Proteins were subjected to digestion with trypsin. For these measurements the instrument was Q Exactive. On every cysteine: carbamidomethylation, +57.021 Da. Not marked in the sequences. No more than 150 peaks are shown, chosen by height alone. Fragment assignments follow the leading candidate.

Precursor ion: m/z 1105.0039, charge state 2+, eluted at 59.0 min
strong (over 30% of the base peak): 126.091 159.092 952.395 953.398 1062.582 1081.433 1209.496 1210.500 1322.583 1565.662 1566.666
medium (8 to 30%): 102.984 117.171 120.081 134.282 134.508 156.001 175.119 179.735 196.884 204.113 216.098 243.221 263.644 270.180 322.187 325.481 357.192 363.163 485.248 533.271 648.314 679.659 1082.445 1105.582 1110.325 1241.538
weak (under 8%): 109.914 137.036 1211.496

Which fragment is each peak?
175.119 y1 +R, 322.187 y2 +F, 485.248 y3 +Y, 648.314 y4 +Y, 952.395 y7 +GCS, 1081.433 y8 +E, 1209.496 y9 +Q, 1322.583 y10 +L, 1565.662 y12 +DQ, 270.180 internal K[Acetyl]V, 357.192 internal WK[Acetyl], 120.081 F immonium, 126.091 K(ac)-NH3 immonium, 159.092 W immonium, 953.398 y7 isotope, 1082.445 y8 isotope, 1210.500 y9 isotope, 1211.496 y9 2nd isotope, 1566.666 y12 isotope

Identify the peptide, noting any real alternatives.
1. TSWK[Acetyl]VDQLQEGCSYYFR, 99%

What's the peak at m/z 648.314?
Peak at m/z 648.314, assigned y4: the last 4 residues (YYFR), charge 1+.

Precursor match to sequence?
The theoretical m/z is 1105.0046, which gives an error of -0.6 ppm.

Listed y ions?
y1, y2, y3, y4, y7, y8, y9, y10 and y12.

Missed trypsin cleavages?
None present.